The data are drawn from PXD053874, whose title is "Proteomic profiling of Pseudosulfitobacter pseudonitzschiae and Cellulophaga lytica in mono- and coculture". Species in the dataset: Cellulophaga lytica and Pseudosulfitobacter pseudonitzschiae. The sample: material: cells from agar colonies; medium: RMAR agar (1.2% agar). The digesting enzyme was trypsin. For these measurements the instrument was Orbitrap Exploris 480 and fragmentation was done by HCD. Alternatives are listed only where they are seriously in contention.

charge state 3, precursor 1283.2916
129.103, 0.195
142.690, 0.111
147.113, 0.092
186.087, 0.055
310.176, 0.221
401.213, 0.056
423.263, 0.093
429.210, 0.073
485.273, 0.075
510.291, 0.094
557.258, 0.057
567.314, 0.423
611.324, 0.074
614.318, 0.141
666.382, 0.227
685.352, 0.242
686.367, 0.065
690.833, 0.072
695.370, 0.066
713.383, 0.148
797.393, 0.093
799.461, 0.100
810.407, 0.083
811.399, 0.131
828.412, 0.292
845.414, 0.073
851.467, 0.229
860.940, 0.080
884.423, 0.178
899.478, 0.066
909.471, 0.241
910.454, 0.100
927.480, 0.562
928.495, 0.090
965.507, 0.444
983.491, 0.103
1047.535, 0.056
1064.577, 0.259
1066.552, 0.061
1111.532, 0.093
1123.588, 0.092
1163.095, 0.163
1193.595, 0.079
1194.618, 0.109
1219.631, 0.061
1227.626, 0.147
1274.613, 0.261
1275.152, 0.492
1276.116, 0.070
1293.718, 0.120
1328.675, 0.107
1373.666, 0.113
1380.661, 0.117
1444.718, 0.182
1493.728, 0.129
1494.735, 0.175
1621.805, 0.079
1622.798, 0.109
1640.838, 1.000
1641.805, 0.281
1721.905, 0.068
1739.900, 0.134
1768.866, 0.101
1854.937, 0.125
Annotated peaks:
- 147.113: y1
- 310.176: y2
- 423.263: y3
- 510.291: y4
- 567.314: y5
- 666.382: y6
- 851.467: y8
- 965.507: y9
- 1064.577: y10
- 1227.626: y11
- 614.318: y11++
- 1328.675: y12
- 186.087: b2
- 429.210: b5
- 1380.661: b12
- 690.833: b12++
- 1493.728: b13
- 1621.805: b14
- 811.399: b14++
- 860.940: b15++
- 129.103: y1-H2O
- 1047.535: y10-NH3
- 884.423: y16-H2O++
- 401.213: a5
- 1494.735: b13 iso1
- 1622.798: b14 iso1
Best match: ANSGVFLQDRYEIQVLDNNNNDTYVNGQVGSIYK, probability 99%
Formula: C167H255N47O58; Precursor error: +2.1 ppm; Share of listed intensity explained: 39%; From protein: 3-keto-alpha-glucoside-1,2-lyase/3-keto-2-hydroxy-glucal hydratase domain-containing protein (Celly_1661, F0RAS9); Position in protein: 141-174; Precursor neutral mass: 3846.853 Da; Residues whose order the peaks leave open: A1-N2, S3-V5, F6-E12, L16-D22, G27-Q28
Looks chimeric with: EIKNEVDVPVAVYQVSGEYAMVK [z=2] - b4 485.273, y5 611.324, b6 713.383, y7 797.393, b7 828.412, b8 927.480, y9 983.491, y11 1274.613, y13 1444.718, y15 1640.838, y16 1739.900, y17 1854.937